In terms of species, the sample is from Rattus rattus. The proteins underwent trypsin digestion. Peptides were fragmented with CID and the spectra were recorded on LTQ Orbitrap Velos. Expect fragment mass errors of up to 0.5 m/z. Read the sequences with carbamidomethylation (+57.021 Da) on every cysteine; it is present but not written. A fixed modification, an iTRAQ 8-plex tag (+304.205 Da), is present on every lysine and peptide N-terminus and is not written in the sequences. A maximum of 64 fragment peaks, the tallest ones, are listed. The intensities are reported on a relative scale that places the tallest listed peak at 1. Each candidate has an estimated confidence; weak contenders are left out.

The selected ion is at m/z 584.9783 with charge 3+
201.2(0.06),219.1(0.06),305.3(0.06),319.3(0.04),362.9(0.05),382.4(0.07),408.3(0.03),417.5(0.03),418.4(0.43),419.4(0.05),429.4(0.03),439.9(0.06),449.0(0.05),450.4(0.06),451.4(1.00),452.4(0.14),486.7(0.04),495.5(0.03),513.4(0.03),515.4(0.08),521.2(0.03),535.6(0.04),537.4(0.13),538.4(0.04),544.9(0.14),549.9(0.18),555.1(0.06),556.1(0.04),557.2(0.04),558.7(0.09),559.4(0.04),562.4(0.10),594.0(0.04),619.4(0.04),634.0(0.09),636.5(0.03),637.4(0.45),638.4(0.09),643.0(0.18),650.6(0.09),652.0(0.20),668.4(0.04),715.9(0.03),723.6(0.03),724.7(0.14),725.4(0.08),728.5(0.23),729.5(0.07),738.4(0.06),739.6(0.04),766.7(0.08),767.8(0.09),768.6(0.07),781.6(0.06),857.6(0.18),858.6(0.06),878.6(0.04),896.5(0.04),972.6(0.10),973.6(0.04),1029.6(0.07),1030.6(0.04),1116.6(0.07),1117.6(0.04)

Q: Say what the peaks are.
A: y1 = 451.4; y3 = 637.4; b1 = 418.4; b3 = 728.5; b9²⁺ = 652.0; b7-H2O²⁺ = 549.9; b4 = 857.6; b9-H2O²⁺ = 643.0; y1 13C = 452.4; a2 = 537.4; b5 = 972.6; y2-H2O = 562.4; b7²⁺ = 558.7; y3 13C = 638.4; b6²⁺ = 515.4; b6 = 1029.6; b7 = 1116.6; b3 13C = 729.5; b4 13C = 858.6; y5 = 781.6; b1 13C = 419.4; y6²⁺ = 449.0; y4²⁺ = 362.9; b7 13C = 1117.6; y9²⁺ = 668.4; y3-H2O = 619.4; y6-H2O = 878.6; y3²⁺ = 319.3; y6 = 896.5; b5 13C = 973.6; b6 13C = 1030.6; y7²⁺ = 513.4

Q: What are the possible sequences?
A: LFYEDGSGEK 99%

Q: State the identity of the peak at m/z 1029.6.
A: m/z 1029.6, ion b6, the first 6 residues (LFYEDG), charge 1+.

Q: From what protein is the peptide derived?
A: Plexin-B2 (Plxnb2, A6K7K6, Rattus norvegicus), residues 132 to 141.